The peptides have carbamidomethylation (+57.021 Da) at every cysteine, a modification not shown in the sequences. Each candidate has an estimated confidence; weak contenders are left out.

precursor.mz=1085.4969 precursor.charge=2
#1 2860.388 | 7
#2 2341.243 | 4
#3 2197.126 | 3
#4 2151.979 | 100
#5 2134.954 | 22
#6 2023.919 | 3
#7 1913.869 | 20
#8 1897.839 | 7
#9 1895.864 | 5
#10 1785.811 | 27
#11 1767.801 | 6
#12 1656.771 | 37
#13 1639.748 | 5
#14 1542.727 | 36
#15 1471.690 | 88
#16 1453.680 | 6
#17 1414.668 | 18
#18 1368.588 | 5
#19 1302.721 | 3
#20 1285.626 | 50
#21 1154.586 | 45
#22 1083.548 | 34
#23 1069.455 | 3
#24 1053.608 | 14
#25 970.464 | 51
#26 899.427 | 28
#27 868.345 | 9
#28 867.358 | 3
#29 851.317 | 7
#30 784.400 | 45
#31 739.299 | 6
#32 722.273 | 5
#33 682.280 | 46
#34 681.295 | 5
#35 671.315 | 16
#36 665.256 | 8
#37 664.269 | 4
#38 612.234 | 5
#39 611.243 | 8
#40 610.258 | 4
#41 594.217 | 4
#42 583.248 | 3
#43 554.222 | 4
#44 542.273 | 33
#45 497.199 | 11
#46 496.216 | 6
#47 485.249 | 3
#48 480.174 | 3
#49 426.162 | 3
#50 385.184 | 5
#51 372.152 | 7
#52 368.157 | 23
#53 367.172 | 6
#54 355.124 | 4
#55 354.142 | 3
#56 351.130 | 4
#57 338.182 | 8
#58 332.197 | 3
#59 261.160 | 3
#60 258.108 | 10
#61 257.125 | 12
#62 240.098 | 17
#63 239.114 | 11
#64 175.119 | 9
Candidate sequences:
1) QQQENAGEMALADLEGFYR (99%)
Modifications: none | Chemical formula: C92H140N26O33S | Precursor error: -0.2 ppm | Matched intensity: 77% | Bonds covered: 17 of 18 | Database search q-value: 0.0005 | From protein: Arginine--tRNA ligase (argS, A0ABD0BUD5) | Organism: Enterobacter cloacae | Order taken from the database: none
Annotation:
m/z 175.119: y1
m/z 239.114: b2-18
m/z 240.098: b2-17
m/z 257.125: b2
m/z 258.108: int QE
m/z 338.182: y2
m/z 354.142: int QEN-18
m/z 367.172: b3-18
m/z 368.157: b3-17
m/z 372.152: int QEN
m/z 385.184: b3
m/z 485.249: y3
m/z 496.216: b4-18
m/z 497.199: b4-17
m/z 542.273: y4
m/z 610.258: b5-18
m/z 611.243: b5-17
m/z 671.315: y5
m/z 681.295: b6-18
m/z 682.280: b6-17
m/z 739.299: b7-17
m/z 784.400: y6
m/z 867.358: b8-18
m/z 868.345: b8-17
m/z 899.427: y7
m/z 970.464: y8
m/z 1083.548: y9
m/z 1154.586: y10
m/z 1285.626: y11
m/z 1368.588: b13-18
m/z 1414.668: y12
m/z 1453.680: y13-18
m/z 1471.690: y13
m/z 1542.727: y14
m/z 1639.748: y15-17
m/z 1656.771: y15
m/z 1767.801: y16-18
m/z 1785.811: y16
m/z 1895.864: y17-18
m/z 1913.869: y17
m/z 2023.919: y18-18

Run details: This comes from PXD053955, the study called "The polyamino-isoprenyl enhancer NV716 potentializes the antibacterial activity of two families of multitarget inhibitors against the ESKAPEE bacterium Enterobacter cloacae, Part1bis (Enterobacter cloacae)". The sample derives from Enterobacter cloacae. Sample conditions: strain: ATCC 23355; material: cell lysate; extract: streptavidin enrichment of click-labelled proteins. The digest was prepared with trypsin. Instrument of acquisition: Q Exactive Plus. Fragment m/z values are singly charged equivalents where a charge could be assigned, and as recorded otherwise.